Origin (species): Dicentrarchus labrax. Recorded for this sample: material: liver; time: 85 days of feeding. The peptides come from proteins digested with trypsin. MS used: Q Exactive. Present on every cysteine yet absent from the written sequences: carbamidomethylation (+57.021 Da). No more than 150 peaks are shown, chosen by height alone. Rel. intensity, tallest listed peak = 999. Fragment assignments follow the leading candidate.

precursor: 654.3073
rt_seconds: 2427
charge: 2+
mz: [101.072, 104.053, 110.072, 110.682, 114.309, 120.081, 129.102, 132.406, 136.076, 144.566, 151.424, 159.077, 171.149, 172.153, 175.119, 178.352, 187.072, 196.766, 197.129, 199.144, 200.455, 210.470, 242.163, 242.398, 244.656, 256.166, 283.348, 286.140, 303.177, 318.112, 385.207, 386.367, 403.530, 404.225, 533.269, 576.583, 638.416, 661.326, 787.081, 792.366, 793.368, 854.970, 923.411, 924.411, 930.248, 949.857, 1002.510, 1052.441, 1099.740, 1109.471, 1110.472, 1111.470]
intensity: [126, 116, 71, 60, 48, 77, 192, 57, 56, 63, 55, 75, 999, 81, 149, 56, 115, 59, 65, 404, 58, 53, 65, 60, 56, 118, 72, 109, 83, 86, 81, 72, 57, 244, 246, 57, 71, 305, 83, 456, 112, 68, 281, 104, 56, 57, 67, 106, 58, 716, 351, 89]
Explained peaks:
| m/z | ion |
|---|---|
| 101.072 | Q immonium |
| 104.053 | M immonium |
| 159.077 | internal TG |
| 171.149 | a2 |
| 172.153 | a2 M+1 |
| 175.119 | y1 |
| 187.072 | internal GE |
| 199.144 | b2 |
| 256.166 | b3 |
| 286.140 | internal VGE |
| 303.177 | y3 |
| 318.112 | internal GEM |
| 385.207 | b4 |
| 404.225 | y4 |
| 533.269 | y5 |
| 661.326 | y6 |
| 792.366 | y7 |
| 793.368 | y7 M+1 |
| 923.411 | y8 |
| 924.411 | y8 M+1 |
| 1052.441 | y9 |
| 1109.471 | y10 |
| 1110.472 | y10 M+1 |
| 1111.470 | y10 M+2 |
Shortlist:
1. VVGEMMQETGAR - very high
Theoretical neutral mass: 1306.6010 Da; Precursor mass error: -0.7 ppm; Explained intensity: 75%; Backbone bonds with an ion: 9 of 11; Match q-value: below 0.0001; From protein: Vigilin (hdlbpa, A0A8C4IMB9); Residues: 242-253; Residues whose order the peaks leave open: G10-A11